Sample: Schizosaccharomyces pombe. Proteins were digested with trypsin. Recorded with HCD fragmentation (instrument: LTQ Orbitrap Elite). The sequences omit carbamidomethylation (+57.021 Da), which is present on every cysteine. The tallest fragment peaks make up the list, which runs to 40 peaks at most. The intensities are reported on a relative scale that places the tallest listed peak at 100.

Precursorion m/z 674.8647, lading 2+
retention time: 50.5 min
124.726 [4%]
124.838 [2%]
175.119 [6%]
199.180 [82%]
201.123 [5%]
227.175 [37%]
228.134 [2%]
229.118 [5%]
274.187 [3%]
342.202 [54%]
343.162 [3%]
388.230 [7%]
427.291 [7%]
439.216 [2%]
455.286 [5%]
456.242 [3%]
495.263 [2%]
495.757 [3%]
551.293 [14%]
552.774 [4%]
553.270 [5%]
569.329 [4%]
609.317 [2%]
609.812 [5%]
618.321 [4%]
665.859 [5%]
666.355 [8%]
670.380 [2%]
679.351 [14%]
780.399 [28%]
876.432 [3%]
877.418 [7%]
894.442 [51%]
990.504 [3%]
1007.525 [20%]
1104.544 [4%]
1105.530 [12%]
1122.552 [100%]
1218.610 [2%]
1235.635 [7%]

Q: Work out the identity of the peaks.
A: 175.119 y1, 199.180 a2, 201.123 internal ID-CO, 227.175 b2, 228.134 internal LN, 229.118 internal ID, 274.187 y2, 342.202 b3, 343.162 internal DLN, 388.230 y3, 427.291 a4, 439.216 y7-NH3++, 455.286 b4, 456.242 internal IDLN, 495.263 y8-H2O++, 495.757 y8-NH3++, 551.293 y4, 552.774 y9-H2O++, 553.270 y9-NH3++, 569.329 b5, 609.317 y10-H2O++, 609.812 y10-NH3++, 618.321 y10++, 665.859 parent-H2O++, 666.355 parent-NH3++, 670.380 b6, 679.351 y5, 780.399 y6, 876.432 y7-H2O, 877.418 y7-NH3, 894.442 y7, 990.504 y8-NH3, 1007.525 y8, 1104.544 y9-H2O, 1105.530 y9-NH3, 1122.552 y9, 1218.610 y10-NH3, 1235.635 y10

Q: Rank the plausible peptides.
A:
* IIDLNTQYNVR (confidence 0.99)

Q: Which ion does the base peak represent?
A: The peak at m/z 1122.552 is y9: the last 9 residues (DLNTQYNVR), charge 1+.

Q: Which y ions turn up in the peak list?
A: y1, y2, y3, y4, y5, y6, y7, y8, y9 and y10.